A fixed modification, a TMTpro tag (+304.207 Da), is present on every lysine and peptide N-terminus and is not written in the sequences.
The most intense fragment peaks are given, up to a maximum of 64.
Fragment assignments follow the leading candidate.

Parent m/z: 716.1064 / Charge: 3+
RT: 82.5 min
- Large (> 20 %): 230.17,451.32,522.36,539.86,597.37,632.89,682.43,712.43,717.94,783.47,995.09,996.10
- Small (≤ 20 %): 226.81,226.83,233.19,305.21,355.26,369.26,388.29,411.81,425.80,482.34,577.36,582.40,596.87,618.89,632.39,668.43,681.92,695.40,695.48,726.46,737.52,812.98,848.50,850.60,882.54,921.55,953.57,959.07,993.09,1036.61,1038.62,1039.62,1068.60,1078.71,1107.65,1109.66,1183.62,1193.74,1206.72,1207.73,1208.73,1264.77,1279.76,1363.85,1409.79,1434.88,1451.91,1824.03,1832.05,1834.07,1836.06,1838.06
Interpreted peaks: 451.32 y1 +K, 522.36 y2 +A, 712.43 y3 +W[+3.9949], 783.47 y4 +A, 882.54 y5 +V, 953.57 y6 +A, 1068.60 y7 +D, 1183.62 y8 +D, 1409.79 y10 +LI, 737.52 b1 +K, 369.26 b1^2, 850.60 b2 +L, 425.80 b2^2, 482.34 b3^2 +I, 1078.71 b4 +D, 539.86 b4^2, 1193.74 b5 +D, 597.37 b5^2, 1264.77 b6 +A, 632.89 b6^2, 1363.85 b7 +V, 682.43 b7^2, 1434.88 b8 +A, 717.94 b8^2, 812.98 b9^2 +W[+3.9949], 848.50 b10^2 +A, 695.40 y3-NH3, 305.21 tag ion
Candidate sequences:
- KLIDDAVAW[+3.9949]AK - 0.90
Modified residues: oxidation to kynurenine on W9
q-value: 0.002
Residues whose order the peaks leave open: none

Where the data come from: The peptides come from proteins digested with trypsin. Measured on Orbitrap Fusion Lumos.